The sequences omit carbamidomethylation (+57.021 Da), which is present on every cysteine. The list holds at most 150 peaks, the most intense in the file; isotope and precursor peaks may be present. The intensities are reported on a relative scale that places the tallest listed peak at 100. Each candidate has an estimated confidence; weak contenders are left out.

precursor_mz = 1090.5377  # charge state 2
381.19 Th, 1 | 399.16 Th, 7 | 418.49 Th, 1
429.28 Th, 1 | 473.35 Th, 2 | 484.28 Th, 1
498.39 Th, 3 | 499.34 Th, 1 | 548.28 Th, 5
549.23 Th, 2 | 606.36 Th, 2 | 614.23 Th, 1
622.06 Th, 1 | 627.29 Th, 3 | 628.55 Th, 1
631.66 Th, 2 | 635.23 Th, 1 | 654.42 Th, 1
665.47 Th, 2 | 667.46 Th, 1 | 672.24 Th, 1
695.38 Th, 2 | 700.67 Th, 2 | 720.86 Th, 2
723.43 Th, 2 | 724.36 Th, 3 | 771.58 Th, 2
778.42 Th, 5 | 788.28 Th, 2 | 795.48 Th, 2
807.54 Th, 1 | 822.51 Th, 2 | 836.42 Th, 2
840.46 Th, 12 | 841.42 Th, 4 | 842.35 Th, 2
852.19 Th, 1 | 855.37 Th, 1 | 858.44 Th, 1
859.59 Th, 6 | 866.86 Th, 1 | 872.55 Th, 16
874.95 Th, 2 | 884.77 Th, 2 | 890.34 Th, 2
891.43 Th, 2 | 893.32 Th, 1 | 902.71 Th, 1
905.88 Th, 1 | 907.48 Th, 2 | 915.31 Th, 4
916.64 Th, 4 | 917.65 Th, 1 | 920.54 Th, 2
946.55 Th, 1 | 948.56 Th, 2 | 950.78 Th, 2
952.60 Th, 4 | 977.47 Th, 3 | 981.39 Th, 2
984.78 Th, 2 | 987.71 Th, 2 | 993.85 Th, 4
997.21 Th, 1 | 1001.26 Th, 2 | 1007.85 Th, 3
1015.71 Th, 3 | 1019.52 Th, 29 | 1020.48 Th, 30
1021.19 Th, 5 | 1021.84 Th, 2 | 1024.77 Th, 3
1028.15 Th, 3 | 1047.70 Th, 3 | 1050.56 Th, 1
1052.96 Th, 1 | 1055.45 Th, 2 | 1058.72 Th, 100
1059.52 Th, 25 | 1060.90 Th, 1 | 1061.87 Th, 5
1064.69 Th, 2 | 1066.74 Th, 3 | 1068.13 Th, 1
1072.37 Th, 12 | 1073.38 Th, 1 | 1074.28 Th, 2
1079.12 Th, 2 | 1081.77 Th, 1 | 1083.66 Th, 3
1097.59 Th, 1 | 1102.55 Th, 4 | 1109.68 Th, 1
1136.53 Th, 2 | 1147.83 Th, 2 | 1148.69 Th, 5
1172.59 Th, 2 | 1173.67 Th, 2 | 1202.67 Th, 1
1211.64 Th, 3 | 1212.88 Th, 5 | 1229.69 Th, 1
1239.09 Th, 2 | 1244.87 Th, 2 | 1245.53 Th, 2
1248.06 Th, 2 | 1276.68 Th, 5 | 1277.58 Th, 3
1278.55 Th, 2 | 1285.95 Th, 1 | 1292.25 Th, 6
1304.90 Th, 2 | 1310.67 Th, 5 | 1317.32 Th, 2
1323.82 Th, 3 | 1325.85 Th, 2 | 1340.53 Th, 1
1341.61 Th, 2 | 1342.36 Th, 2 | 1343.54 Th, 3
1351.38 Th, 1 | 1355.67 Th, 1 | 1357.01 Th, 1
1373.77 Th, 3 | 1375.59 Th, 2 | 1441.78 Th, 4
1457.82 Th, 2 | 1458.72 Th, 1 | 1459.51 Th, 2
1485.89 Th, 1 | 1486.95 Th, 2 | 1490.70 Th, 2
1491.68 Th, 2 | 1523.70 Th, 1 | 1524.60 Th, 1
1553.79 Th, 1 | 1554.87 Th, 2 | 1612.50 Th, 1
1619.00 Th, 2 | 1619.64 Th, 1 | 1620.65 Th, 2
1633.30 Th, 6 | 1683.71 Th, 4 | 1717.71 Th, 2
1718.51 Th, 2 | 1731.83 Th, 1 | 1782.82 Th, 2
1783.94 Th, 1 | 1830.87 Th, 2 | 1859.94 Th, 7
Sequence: (ac)-ATALVENVEKPQYFPEM(ox)R, 90%
Mods: acetylation on the N-terminus and oxidation on M17 | Chemical formula: C97H150N24O31S | Intensity explained: 9% | Bond coverage: 8 of 17 | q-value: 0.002
Identified fragments:
  399.16 b4
  498.39 b5
  548.28 y4
  549.23 y4 isotope
  627.29 b6
  695.38 y5
  723.43 b7-18
  724.36 b7-17
  840.46 b8
  952.60 b9-17
  1083.66 y8
  1211.64 y9
  1457.82 a13

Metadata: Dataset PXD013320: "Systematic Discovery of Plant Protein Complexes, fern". Sample species: Ceratopteris richardii. Sample details: run type: fraction series; material: frond extract; extract: native extract, size exclusion chromatography. The sample was digested using trypsin. What were the spectra measured on? Orbitrap Fusion. Fragment masses are of low resolution, good to about 0.5 m/z.